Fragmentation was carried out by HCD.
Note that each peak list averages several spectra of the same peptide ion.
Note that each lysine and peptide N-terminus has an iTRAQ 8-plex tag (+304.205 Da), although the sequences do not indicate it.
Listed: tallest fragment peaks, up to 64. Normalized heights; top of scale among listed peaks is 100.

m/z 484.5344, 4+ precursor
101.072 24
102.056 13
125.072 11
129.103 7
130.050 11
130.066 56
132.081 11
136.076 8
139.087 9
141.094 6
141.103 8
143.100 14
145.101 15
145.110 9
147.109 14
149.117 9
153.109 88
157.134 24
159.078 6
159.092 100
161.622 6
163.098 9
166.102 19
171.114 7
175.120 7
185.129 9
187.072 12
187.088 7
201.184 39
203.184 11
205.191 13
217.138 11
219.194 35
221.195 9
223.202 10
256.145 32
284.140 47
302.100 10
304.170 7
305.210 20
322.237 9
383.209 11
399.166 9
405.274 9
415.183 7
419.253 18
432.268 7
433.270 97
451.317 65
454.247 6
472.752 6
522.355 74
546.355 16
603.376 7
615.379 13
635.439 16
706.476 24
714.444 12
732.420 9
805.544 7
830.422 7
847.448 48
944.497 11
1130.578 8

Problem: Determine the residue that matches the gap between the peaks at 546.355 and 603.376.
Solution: For a gap of 57.021, the match is glycine (G), with residue mass 57.021.

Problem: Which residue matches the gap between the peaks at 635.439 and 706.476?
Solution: Between the peaks lies a gap of 71.037, matching alanine (A), for which the residue mass is 71.037.

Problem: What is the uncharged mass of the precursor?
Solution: By the relation M = (m/z − 1.00728) × 4, M is 1934.108 Da.

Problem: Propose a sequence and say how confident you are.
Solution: QLGEDPWVAIAK, probability 0.99

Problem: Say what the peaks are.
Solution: y1+ 451.317, y2+ 522.355, y3+ 635.439, y4+ 706.476, y5+ 805.544, b1+ 433.270, b2+ 546.355, b3+ 603.376, b4+ 732.420, b5+ 847.448, b6+ 944.497, b7+ 1130.578, b5-NH3+ 830.422, a1+ 405.274, internal GED 302.100, internal PWV 383.209, internal DPW 399.166, internal LGED 415.183, internal PWVA 454.247, immonium Q 101.072, immonium E 102.056, immonium W 159.092, intact tag 305.210

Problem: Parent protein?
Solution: Small ribosomal subunit protein bS1 (rpsA, P0AG67), residues 261 to 272.

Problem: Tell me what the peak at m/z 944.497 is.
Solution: Ion b6+ is the peak at m/z 944.497: the first 6 residues (QLGEDP), charge 1+.

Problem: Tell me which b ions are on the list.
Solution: b1, b2, b3, b4, b5, b6 and b7.